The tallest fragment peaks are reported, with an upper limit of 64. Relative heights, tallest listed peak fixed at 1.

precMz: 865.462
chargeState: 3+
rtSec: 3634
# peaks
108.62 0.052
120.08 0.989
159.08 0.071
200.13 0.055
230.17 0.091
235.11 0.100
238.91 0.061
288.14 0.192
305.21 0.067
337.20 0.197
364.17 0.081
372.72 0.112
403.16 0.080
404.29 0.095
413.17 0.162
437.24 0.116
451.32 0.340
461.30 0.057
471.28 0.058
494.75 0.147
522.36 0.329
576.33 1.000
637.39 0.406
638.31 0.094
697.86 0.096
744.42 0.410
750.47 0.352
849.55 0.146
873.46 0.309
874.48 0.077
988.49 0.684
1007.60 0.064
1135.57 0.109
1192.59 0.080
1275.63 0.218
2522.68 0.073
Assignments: [(451.32, "y1"), (522.36, "y2"), (637.39, "y3"), (750.47, "y4"), (849.55, "y5"), (1007.60, "y7"), (404.29, "b1"), (461.30, "b2"), (576.33, "b3"), (744.42, "b5"), (873.46, "b6"), (988.49, "b7"), (1135.57, "b8"), (1192.59, "b9"), (1275.63, "b10-18"), (159.08, "internal GT"), (235.11, "internal FS"), (413.17, "internal DPAE"), (120.08, "imm F"), (305.21, "intact tag")]
Possible peptides: {"[TMTpro]-VGDPAEDFGTFFSAVIDAK[TMTpro]": "99%"}
Mods: a TMTpro tag on the N-terminus and a TMTpro tag on K19; Elemental formula: C107[13C]14H182N22[15N]4O36; Calculated mass: 2593.3561 Da; Intensity explained: 79%; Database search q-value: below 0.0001; Species: Mus musculus

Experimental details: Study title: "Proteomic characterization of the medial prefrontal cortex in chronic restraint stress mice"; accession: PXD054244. The sample under study is from Mus musculus. Recorded for this sample: material: medial prefrontal cortex. The sample was digested using trypsin. Mass spectrometer used: Orbitrap Fusion Lumos.